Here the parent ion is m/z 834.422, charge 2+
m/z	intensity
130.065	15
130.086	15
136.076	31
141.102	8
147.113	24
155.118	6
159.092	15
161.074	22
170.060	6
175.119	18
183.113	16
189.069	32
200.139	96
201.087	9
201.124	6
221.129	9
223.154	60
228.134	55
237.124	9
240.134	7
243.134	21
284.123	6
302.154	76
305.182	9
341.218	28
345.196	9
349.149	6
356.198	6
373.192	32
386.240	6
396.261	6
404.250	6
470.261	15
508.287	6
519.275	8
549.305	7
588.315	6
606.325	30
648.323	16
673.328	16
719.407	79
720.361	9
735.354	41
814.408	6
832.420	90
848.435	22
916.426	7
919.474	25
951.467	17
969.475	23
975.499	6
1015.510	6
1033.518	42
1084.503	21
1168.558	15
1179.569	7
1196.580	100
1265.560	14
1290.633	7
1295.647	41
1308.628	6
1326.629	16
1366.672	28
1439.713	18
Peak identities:
mz,ion
130.086,y1-NH3
136.076,Imm-Y
147.113,y1
161.074,a2
183.113,LS-H2O internal
189.069,b2
201.124,LS internal
302.154,b3
345.196,a4
349.149,YNA internal
373.192,b4
386.240,y3-H2O
404.250,y3
519.275,y4
648.323,y5
735.354,y6
848.435,y7
919.474,y8
1015.510,y9-H2O
1033.518,y9
1196.580,y10
1295.647,y11
1366.672,y12
Proposed sequence: GMLAVYNALSEDEKK (confidence 99%)
Modified residues: none; Formula: C72H118N18O25S; Calculated monoisotopic mass: 1666.8236 Da; Matched intensity: 43%; Measured neutral mass: 1666.829 Da; Order not shown by the fragments: G1-M2, E13-K14

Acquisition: Sample: Cajanus cajan. Sample conditions: material: leaf. The protease here was trypsin. Which instrument? Q Exactive HF.